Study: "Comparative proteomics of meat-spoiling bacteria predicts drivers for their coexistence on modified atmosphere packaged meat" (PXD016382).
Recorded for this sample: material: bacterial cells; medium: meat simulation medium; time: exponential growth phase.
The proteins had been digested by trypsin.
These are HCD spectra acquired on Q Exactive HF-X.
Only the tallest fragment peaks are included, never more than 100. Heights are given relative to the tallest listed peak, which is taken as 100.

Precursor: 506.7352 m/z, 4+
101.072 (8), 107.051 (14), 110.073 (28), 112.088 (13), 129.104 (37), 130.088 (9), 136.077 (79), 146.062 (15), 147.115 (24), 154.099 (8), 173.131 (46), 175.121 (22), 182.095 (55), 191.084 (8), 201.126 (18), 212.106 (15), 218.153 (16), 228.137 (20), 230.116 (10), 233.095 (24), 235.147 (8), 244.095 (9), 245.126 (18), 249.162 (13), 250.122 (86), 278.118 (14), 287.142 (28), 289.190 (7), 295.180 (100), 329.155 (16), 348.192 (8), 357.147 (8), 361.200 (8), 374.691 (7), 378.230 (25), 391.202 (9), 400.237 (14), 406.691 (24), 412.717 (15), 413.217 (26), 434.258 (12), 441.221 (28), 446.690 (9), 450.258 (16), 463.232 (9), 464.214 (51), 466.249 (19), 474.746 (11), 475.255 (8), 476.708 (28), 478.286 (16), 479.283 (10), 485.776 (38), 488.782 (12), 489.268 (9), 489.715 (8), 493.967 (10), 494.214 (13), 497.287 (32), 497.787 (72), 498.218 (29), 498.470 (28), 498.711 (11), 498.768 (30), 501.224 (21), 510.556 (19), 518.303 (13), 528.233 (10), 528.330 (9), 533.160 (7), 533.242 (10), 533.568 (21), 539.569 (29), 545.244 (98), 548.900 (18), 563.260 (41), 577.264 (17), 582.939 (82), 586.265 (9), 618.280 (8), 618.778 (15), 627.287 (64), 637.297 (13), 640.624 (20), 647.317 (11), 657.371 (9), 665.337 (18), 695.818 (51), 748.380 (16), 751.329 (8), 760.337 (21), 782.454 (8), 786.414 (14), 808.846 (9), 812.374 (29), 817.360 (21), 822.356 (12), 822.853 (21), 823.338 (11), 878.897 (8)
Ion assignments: 101.072 (immonium Q); 110.073 (immonium H); 112.088 (immonium R-NH3); 136.077 (immonium Y); 175.121 (y1+); 250.122 (a2+); 278.118 (b2+); 391.202 (b3+); 441.221 (y7++); 464.214 (y11+++); 466.249 (y3+); 545.244 (y13+++); 563.260 (y9++); 582.939 (y14+++); 618.280 (y10-H2O++); 618.778 (y10-NH3++); 627.287 (y10++); 637.297 (y15+++); 695.818 (y11++); 751.329 (y12-H2O++); 760.337 (y12++); 808.846 (y13-NH3++); 817.360 (y13++)
Peptide candidates:
  NYLNEHQDESGRDYQR - near certain, 99%
Modifications: none; Chemical formula: C83H122N28O32; Calculated mass: 2022.8780 Da; Mass error: +16.6 ppm; Matched intensity: 35%; Cleavages seen: 10 of 15; Observed mass: 2022.912 Da; Stretches of unproven order: D8-E9, S10-D13, Y14-Q15
Probable co-eluting peptide: SLM[+15.9949]M[+15.9949]GLSNK (2+, m/z 506.75): 147.115 (y1+); 201.126 (b2+); 348.192 (y3+); 518.303 (y5+); 665.337 (y6+); 812.374 (y7+)